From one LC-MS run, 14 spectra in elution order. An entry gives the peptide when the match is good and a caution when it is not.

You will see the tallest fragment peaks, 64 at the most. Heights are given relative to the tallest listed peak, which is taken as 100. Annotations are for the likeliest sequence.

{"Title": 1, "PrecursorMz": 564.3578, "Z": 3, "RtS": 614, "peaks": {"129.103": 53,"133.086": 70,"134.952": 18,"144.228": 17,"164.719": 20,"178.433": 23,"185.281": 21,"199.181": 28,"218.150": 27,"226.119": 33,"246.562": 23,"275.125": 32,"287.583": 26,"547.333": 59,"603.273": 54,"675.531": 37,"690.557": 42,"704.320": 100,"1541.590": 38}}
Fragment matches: nothing assigned
Shortlist: no peptide assigned
Measured neutral mass: 1690.052 Da

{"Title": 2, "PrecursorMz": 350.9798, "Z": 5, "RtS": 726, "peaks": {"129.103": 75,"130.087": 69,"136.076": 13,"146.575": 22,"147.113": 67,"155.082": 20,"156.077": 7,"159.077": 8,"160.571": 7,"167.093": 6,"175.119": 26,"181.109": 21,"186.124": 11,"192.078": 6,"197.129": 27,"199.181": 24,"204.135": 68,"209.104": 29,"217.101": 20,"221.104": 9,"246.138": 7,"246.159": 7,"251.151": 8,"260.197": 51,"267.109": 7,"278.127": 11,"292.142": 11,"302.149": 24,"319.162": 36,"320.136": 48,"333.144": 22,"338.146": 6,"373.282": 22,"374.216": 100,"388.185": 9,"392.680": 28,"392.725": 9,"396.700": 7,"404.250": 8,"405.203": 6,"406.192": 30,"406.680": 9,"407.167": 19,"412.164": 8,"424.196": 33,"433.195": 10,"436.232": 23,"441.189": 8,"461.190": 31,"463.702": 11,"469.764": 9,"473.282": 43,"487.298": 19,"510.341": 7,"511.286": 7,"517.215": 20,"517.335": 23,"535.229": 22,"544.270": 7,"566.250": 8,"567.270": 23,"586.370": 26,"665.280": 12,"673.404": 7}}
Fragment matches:
y1 +K: 147.113
y2 +L: 260.197
y3 +L: 373.282
y4 +H: 510.341
y5 +Y: 673.404
y7^2 +HQ: 469.764
b3 +EAH: 338.146
y1-H2O: 129.103
y1-NH3: 130.087
y6-NH3^2: 392.725
b3-H2O: 320.136
b3-H2O^2: 160.571
b4-H2O: 407.167
b5-H2O: 535.229
AHSQ internal: 424.196
HQYH internal: 566.250
Y immonium: 136.076
Shortlist:
1. EAHSQIM[Oxidation]HQYHLLK | 0.98
Modified residues: oxidation on M7
Monoisotopic mass: 1749.8621 Da
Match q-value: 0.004
Measured neutral mass: 1749.863 Da

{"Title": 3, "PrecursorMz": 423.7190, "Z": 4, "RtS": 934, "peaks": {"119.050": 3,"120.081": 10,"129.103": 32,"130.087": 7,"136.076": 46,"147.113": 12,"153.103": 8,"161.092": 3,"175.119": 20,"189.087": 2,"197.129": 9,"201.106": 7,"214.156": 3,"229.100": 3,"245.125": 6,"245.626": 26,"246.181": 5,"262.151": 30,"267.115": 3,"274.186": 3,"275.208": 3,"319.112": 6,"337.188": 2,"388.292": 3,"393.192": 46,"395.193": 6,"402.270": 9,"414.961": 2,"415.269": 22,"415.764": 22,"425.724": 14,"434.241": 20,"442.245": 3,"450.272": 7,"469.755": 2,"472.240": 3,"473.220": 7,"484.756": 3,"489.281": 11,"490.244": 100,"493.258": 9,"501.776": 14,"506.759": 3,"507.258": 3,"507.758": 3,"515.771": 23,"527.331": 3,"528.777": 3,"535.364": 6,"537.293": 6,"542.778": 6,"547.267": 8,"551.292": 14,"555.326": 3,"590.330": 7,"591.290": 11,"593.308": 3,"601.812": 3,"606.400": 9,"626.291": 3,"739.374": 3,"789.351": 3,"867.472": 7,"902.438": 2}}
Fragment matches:
y1 +R: 175.119
y2 +S: 262.151
y3 +M: 393.192
y4 +P: 490.244
y4^2: 245.626
y5 +T: 591.290
b4: 527.331
b7 +EPN: 867.472
b7^2: 434.241
b8^2 +Y: 515.771
b9^2 +A: 551.292
b10^2 +T: 601.812
y2-NH3: 245.125
y4-NH3: 473.220
b7-NH3^2: 425.724
b8-NH3^2: 507.258
b9-NH3^2: 542.778
PM-CO internal: 201.106
PM internal: 229.100
Y immonium: 136.076
b8-NH3^2 13C: 507.758
Shortlist:
1. KLEREPNYATPMSR | 0.98
Modified residues: none
Monoisotopic mass: 1690.8461 Da
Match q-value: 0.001
Measured neutral mass: 1690.847 Da

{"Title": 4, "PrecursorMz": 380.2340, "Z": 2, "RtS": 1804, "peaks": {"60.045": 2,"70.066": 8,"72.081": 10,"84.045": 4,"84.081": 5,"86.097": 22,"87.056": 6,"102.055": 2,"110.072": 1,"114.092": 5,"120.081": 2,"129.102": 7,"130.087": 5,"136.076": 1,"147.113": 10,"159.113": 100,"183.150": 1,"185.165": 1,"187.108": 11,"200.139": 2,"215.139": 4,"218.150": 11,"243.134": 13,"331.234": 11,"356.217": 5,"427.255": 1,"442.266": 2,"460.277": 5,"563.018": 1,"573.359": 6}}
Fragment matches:
y1 +K: 147.113
y2 +A: 218.150
y3 +L: 331.234
y4 +E: 460.277
y5 +I: 573.359
b2 +SV: 187.108
y1-H2O: 129.102
y1-NH3: 130.087
y2-H2O: 200.139
y4-H2O: 442.266
a1: 60.045
a2: 159.113
IE-CO internal: 215.139
IE internal: 243.134
IEL internal: 356.217
IELA internal: 427.255
V immonium: 72.081
E-H2O immonium: 84.045
K-NH3 immonium: 84.081
L/I immonium: 86.097
E immonium: 102.055
Shortlist:
1. SVIELAK | 0.90
Modified residues: none
Monoisotopic mass: 758.4538 Da
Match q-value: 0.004
Measured neutral mass: 758.453 Da

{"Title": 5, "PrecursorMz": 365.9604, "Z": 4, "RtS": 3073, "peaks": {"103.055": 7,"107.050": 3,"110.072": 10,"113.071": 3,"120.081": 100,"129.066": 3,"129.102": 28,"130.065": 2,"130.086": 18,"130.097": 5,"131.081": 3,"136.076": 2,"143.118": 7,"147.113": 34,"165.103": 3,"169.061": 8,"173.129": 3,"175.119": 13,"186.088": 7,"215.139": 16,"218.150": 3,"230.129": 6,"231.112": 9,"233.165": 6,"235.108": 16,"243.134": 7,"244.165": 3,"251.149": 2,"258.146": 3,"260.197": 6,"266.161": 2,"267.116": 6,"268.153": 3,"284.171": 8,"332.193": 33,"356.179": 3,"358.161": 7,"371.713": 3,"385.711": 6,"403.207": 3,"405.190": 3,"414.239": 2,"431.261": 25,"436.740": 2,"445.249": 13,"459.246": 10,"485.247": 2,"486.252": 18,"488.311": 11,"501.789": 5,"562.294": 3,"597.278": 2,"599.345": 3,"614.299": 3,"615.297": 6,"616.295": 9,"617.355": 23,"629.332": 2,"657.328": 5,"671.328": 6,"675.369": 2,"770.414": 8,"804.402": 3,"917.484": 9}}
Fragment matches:
y1 +K: 147.113
y3 +GQ: 332.193
y4 +V: 431.261
b5: 657.328
b6 +L: 770.414
b6^2: 385.711
b7 +F: 917.484
b7^2: 459.246
y1-H2O: 129.102
y1-NH3: 130.086
y2-NH3: 258.146
y4-NH3: 414.239
b2-H2O^2: 113.071
a5: 629.332
GQ internal: 186.088
EL-CO internal: 215.139
EL internal: 243.134
F immonium: 120.081
Shortlist:
1. NKREELFIVGQK | 0.90
Modified residues: none
Monoisotopic mass: 1459.8147 Da
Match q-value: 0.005
Measured neutral mass: 1459.812 Da

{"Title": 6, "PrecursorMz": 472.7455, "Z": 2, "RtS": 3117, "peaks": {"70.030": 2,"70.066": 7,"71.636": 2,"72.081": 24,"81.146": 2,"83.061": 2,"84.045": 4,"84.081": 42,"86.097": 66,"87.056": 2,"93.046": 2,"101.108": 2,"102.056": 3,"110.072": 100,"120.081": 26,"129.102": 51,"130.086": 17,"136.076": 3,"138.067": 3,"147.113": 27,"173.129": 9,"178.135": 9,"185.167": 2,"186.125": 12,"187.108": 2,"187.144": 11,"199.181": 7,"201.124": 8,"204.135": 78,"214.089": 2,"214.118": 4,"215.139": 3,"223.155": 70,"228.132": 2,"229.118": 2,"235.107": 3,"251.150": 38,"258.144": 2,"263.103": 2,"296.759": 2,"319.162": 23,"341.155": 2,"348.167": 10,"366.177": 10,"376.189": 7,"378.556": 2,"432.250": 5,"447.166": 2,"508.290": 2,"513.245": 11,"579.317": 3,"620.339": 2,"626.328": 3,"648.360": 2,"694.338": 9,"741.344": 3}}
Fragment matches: nothing assigned
Shortlist: unknown
Measured neutral mass: 943.476 Da

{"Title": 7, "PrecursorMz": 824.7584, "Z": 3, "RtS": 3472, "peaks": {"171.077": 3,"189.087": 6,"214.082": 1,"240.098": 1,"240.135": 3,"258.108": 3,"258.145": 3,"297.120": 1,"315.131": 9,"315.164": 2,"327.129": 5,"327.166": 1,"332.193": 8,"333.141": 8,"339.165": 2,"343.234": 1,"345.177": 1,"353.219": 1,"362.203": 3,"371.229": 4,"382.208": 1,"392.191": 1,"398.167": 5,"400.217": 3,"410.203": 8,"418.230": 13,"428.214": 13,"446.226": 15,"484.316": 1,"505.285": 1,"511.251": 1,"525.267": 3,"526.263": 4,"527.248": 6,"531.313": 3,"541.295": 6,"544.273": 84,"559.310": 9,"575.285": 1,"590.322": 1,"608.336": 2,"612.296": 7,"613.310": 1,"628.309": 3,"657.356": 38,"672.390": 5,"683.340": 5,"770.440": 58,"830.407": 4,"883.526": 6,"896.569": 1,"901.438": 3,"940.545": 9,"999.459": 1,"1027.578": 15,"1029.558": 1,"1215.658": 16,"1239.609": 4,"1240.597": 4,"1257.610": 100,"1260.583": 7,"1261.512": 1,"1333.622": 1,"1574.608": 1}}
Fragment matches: nothing assigned
Shortlist: unassigned
Measured neutral mass: 2471.253 Da

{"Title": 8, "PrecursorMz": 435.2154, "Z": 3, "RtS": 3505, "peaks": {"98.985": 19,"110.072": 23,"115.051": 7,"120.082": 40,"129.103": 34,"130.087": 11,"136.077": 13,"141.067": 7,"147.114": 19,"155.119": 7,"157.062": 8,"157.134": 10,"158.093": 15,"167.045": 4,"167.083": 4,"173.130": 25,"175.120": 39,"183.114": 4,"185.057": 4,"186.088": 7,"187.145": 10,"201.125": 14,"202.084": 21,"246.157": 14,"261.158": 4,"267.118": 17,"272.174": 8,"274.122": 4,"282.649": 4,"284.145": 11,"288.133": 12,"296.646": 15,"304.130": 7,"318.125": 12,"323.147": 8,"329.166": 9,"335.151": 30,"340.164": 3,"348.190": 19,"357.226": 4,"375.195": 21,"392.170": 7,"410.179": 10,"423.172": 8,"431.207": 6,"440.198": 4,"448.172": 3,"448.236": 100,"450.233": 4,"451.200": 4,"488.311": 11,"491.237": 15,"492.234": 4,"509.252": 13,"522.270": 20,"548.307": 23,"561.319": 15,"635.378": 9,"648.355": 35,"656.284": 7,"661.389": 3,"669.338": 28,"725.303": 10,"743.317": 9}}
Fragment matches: nothing assigned
Shortlist: no peptide assigned
Measured neutral mass: 1302.624 Da

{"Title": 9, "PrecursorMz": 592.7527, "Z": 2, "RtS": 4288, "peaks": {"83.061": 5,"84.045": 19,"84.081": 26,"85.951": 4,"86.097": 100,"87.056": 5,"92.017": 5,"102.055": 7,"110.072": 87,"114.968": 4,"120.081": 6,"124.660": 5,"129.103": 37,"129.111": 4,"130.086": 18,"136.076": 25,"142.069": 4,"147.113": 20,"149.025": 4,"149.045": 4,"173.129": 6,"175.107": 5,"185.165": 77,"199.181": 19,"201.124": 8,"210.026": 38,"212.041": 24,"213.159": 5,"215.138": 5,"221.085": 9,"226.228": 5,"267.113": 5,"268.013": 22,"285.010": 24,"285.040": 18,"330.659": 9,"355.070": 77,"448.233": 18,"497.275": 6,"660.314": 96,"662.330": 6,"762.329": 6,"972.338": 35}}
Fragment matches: nothing assigned
Shortlist: no confident match
Measured neutral mass: 1183.491 Da

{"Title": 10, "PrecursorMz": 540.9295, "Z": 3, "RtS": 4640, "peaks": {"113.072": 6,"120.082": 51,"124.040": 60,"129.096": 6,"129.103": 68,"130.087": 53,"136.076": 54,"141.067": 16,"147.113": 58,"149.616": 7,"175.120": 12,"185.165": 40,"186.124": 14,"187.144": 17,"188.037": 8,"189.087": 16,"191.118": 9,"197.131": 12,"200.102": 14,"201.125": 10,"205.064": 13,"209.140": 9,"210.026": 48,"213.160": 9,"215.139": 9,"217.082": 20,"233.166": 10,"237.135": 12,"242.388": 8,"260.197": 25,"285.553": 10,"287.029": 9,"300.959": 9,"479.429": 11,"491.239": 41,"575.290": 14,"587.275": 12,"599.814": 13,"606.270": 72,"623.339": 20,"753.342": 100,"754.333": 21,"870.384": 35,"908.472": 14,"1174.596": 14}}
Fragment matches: nothing assigned
Shortlist: unknown
Measured neutral mass: 1619.767 Da

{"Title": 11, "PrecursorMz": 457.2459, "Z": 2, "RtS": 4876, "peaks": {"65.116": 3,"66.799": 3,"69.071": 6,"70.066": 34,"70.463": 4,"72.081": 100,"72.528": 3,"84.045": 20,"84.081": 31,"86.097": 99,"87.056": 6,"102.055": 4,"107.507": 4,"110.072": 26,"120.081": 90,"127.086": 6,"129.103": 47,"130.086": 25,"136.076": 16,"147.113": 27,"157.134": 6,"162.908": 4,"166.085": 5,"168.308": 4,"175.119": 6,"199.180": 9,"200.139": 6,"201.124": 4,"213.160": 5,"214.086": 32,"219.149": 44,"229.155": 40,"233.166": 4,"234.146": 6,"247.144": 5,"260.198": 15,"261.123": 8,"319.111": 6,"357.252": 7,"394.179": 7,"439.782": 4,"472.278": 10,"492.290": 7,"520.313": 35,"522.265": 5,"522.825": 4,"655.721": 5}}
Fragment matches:
y1 +K: 147.113
y2 +L: 260.198
y4 +PY: 520.313
b2 +VF: 247.144
b3 +M[Oxidation]: 394.179
y1-H2O: 129.103
y1-NH3: 130.086
a2: 219.149
PY internal: 261.123
P immonium: 70.066
V immonium: 72.081
K-NH3 immonium: 84.081
L/I immonium: 86.097
F immonium: 120.081
Y immonium: 136.076
Shortlist:
1. VFM[Oxidation]PYLK | 0.40
Measured neutral mass: 912.477 Da

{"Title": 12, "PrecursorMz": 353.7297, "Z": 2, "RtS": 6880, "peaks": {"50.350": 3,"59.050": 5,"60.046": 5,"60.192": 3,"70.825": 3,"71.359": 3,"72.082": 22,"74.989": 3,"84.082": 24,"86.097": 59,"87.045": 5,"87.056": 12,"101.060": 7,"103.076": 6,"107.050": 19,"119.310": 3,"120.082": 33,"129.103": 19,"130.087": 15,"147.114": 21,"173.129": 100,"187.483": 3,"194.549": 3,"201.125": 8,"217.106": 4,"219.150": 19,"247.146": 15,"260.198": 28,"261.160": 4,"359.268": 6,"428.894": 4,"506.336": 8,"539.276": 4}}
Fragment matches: nothing assigned
Shortlist: no reliable match
Measured neutral mass: 705.445 Da

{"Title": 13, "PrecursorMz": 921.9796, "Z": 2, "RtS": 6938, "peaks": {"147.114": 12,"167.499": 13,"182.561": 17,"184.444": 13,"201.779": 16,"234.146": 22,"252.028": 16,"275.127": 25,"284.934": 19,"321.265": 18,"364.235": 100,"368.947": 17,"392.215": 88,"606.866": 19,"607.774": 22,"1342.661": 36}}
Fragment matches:
y1 +K: 147.114
y2 +S: 234.146
y4 +SA: 392.215
y12: 1342.661
b3 +IIH: 364.235
HH internal: 275.127
Shortlist:
1. IIHHSNQVDFFISASK | 0.90
Modified residues: none
Monoisotopic mass: 1841.9424 Da
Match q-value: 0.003
Measured neutral mass: 1841.945 Da

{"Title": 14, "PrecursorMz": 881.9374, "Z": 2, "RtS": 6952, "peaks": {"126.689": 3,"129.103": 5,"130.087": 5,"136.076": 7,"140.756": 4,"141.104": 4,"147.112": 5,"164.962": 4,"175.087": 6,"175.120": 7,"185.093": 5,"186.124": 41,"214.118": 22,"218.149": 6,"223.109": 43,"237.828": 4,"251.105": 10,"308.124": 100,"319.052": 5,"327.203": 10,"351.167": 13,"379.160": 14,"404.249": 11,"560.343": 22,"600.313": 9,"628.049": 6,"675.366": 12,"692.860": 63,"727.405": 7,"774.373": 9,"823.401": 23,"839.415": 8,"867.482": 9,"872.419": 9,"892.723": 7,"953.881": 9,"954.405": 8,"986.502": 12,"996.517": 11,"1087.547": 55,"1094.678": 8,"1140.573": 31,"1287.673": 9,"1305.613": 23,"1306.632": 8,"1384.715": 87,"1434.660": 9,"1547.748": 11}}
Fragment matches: nothing assigned
Shortlist: not identified
Measured neutral mass: 1761.860 Da

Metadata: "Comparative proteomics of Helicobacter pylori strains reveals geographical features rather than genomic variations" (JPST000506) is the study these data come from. The proteins were cleaved with trypsin.